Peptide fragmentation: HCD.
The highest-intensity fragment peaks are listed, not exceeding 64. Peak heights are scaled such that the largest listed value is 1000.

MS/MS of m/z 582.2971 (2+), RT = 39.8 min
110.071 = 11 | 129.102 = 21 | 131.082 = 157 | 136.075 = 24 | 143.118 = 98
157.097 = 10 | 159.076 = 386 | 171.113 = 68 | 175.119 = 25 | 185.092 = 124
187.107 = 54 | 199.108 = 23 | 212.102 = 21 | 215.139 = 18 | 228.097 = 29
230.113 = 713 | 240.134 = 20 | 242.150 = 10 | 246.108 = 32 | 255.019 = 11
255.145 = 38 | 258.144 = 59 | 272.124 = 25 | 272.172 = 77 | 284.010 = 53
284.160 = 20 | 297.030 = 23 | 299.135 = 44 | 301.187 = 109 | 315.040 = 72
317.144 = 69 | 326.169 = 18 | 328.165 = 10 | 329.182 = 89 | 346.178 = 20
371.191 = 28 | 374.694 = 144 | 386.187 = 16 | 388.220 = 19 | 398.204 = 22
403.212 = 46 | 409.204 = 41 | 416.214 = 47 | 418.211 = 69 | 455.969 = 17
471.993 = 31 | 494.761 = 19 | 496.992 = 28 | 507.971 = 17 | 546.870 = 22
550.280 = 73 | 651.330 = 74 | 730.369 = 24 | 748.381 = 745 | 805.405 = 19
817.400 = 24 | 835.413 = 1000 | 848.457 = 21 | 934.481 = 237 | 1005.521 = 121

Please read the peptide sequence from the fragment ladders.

The precursor's neutral mass is 1162.580 Da, given m/z 582.2971 and charge 2+.

The y-ion series, read from the C-terminus, with a start of 19.018 (water plus a proton):
y1 175.119: +156.101 = R
y2 272.172: +97.053 = P
y3 403.212: +131.040 = M
y4 550.280: +147.068 = F
y5 651.330: +101.050 = T
y6 748.381: +97.051 = P
y7 835.413: +87.032 = S
y8 934.481: +99.068 = V
y9 1005.521: +71.040 = A
The gap from the last y ion to the whole peptide (MH+) is 158.07, which corresponds to perhaps A + S, or G + T (order unknown)

b fragments, read from the N-terminus, starting with one proton (1.007):
b2 159.076: +158.069 = perhaps A + S, or G + T (order unknown)
b3 230.113: +71.037 = A
b4 329.182: +99.069 = V
b5 416.214: +87.032 = S

These steps get as far as [158.069 Da]AVSPTFMPR, leaving the gaps open.

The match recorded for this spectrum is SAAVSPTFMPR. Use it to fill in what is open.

- SA: calculated 158.069, observed 158.069
The peptide's calculated mass is 1162.580 Da.

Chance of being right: 99%
Peaks accounted for: 131.08 [a(2)] | 143.12 [int(AV-CO)] | 157.10 [int(SP-CO)] | 159.08 [b(2)] | 171.11 [int(AV)] | 175.12 [y(1)] | 185.09 [int(SP)] | 187.11 [int(VS)] | 199.11 [int(PT)] | 212.10 [b(3)-H2O] | 230.11 [b(3)] | 240.13 [int(AVS-H2O)] | 242.15 [int(AAV)] | 255.15 [y(2)-NH3] | 258.14 [int(AVS)] | 272.17 [y(2)] | 284.16 [int(VSP)] | 301.19 [a(4)] | 326.17 [y(5) 2+] | 328.17 [int(PTF-H2O)] | 329.18 [b(4)] | 346.18 [int(PTF)] | 374.69 [y(6) 2+] | 386.19 [y(3)-NH3] | 388.22 [a(5)] | 398.20 [b(5)-H2O] | 403.21 [y(3)] | 409.20 [y(7)-H2O 2+] | 416.21 [b(5)] | 418.21 [y(7) 2+] | 550.28 [y(4)] | 651.33 [y(5)] | 730.37 [y(6)-H2O] | 748.38 [y(6)] | 817.40 [y(7)-H2O] | 835.41 [y(7)] | 934.48 [y(8)] | 1005.52 [y(9)]